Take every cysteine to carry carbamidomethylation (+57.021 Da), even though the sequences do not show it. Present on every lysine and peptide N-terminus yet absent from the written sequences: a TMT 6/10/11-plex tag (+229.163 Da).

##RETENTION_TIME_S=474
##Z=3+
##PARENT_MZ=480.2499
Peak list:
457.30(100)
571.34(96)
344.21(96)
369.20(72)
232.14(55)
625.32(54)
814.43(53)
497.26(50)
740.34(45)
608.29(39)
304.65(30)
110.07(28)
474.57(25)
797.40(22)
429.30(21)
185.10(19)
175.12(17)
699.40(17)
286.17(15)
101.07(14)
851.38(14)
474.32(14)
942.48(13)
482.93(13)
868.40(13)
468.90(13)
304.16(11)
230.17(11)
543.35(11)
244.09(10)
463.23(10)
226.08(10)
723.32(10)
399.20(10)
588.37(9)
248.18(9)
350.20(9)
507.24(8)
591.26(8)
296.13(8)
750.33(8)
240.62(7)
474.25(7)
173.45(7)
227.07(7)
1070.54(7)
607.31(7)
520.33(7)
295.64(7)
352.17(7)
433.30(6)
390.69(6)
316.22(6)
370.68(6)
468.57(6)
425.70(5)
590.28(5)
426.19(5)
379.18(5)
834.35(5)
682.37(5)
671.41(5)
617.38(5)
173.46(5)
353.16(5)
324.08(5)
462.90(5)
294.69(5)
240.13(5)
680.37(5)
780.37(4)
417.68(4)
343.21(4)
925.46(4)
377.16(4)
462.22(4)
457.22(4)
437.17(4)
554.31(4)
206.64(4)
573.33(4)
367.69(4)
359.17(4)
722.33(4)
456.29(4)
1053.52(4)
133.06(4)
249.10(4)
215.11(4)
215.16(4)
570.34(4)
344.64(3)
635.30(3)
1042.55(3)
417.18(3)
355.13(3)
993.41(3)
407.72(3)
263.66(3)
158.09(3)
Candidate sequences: {"NLNQDQQHGR": 0.99}
PTMs: only the fixed ones; Elemental formula: C55[13C]4H96N21[15N]O20; Calculated mass: 1437.7276 Da; Precursor mass error: +0.2 ppm; Cleavages seen: 9 of 9; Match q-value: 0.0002; Organism: Homo sapiens; Measured neutral mass: 1437.728 Da; Order not shown by the fragments: none
Fragment annotation: 101.07 Q immonium; 110.07 H immonium; 158.09 y1-NH3; 175.12 y1; 185.10 y3²⁺; 215.11 y2-NH3; 230.17 tag ion; 232.14 y2; 240.62 y4-NH3²⁺; 244.09 int(QD); 304.65 y5-NH3²⁺; 316.22 a1; 344.21 b1; 352.17 y3-NH3; 369.20 y3; 370.68 y6²⁺; 425.70 y7-H2O²⁺; 426.19 y7-NH3²⁺; 429.30 a2; 457.30 b2; 474.25 precursor-H2O³⁺; 474.57 precursor-NH3³⁺; 497.26 y4; 543.35 a3; 554.31 b3-NH3; 571.34 b3; 608.29 y5-NH3; 625.32 y5; 671.41 a4; 682.37 b4-NH3; 699.40 b4; 722.33 y6-H2O; 723.32 y6-NH3; 740.34 y6; 797.40 b5-NH3; 814.43 b5; 851.38 y7-NH3; 868.40 y7; 925.46 b6-NH3; 942.48 b6; 1042.55 a7; 1053.52 b7-NH3; 1070.54 b7

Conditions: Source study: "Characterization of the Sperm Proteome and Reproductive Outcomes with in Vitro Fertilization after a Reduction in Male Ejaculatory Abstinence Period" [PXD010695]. The sample comes from Homo sapiens. Digestion of the proteins employed trypsin. Recorded with HCD fragmentation (instrument: Orbitrap Fusion).